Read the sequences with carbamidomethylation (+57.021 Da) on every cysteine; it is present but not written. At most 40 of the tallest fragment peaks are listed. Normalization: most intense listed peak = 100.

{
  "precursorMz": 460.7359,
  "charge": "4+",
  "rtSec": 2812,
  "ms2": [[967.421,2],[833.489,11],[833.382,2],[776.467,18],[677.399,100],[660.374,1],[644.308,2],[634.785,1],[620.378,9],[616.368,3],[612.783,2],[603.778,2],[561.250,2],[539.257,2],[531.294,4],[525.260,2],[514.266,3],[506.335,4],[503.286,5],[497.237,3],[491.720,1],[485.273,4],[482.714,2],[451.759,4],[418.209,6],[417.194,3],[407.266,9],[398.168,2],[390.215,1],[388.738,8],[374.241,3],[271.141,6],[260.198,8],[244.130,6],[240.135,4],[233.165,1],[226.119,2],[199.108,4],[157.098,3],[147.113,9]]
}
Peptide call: EKPTEEHMIELENLK, 90%
Modifications: none
Molecular formula: C79H130N20O28S
Share of listed intensity explained: 19%
Backbone bonds with an ion: 6 of 14
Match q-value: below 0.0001
Measured neutral mass: 1838.914 Da
Fragment ions: [(147.113, "y1"), (240.135, "b2-H2O"), (260.198, "y2"), (374.241, "y3"), (417.194, "b7-H2O++"), (482.714, "b8-H2O++"), (485.273, "y4-H2O"), (491.720, "b8++"), (503.286, "y4"), (539.257, "b9-H2O++"), (603.778, "b10-H2O++"), (612.783, "b10++"), (616.368, "y5"), (833.382, "b7-H2O")]

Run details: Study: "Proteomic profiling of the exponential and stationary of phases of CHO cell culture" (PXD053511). The analysed material came from Cricetulus griseus. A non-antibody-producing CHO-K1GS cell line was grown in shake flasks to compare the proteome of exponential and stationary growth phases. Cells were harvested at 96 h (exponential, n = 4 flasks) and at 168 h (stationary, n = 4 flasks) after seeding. The protease used was trypsin. Instrument = Orbitrap Eclipse; fragmentation = HCD.